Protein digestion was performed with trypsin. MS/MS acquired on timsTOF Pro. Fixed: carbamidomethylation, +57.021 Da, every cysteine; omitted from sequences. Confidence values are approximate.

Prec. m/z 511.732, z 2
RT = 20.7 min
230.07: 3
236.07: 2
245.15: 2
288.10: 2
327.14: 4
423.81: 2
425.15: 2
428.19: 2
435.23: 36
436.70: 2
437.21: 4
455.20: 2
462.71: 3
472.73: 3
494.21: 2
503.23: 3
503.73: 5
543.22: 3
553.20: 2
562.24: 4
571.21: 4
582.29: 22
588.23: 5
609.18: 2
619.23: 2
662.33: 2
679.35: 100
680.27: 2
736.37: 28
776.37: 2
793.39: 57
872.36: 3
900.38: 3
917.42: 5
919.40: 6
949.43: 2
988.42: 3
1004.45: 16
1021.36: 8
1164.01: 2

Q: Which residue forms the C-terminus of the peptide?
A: Arginine (R).

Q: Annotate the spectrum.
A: 230.07: b2; 435.23: y3; 571.21: b6-NH3; 582.29: y4; 588.23: b6; 662.33: y5-NH3; 679.35: y5; 736.37: y6; 776.37: y7-NH3; 793.39: y7

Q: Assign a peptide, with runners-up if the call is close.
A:
1. DNGGPFPYR (very strong)

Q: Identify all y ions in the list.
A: y3, y4, y5, y6 and y7.

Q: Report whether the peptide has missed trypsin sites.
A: The peptide contains none.